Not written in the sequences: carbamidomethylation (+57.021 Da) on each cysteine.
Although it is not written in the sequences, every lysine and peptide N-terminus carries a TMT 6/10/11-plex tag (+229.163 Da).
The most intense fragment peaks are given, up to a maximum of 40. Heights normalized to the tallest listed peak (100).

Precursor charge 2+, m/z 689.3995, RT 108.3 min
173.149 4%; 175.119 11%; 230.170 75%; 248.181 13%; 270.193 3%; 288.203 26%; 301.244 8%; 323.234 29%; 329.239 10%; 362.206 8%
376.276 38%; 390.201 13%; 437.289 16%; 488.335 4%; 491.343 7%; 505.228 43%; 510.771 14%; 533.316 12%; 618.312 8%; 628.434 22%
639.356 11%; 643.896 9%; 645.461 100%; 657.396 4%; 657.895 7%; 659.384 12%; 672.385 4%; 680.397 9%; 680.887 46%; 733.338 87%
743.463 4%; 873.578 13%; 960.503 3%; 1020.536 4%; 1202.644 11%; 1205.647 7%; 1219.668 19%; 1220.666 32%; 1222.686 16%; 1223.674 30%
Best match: CDIDIRK
Estimated confidence: highly likely, 95%
Could also be: n/a
Formula: C53[13C]8H106N14[15N]2O17S
Monoisotopic mass: 1376.7852 Da
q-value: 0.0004
Precursor neutral mass: 1376.784 Da
Labelled peaks:
- y1, 376.276
- y3, 645.461
- y5, 873.578
- y5++, 437.289
- b1, 390.201
- b2, 505.228
- b3, 618.312
- b4, 733.338
- y3-NH3, 628.434
- y4-NH3, 743.463
- a1, 362.206
- prec-H2O++, 680.397
- prec-NH3++, 680.887
- int(IR), 270.193
- cleaved tag, 230.170

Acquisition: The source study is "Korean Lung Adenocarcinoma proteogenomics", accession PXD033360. Sample species: Homo sapiens. The sample: material: lung tissue; clinical group: never-smoker lung adenocarcinoma without EGFR or ALK alteration; extract: tryptic peptides, high-pH reversed-phase fraction, global proteome; fraction: 17. Proteins were subjected to digestion with trypsin. Spectra were recorded on Q Exactive using HCD fragmentation.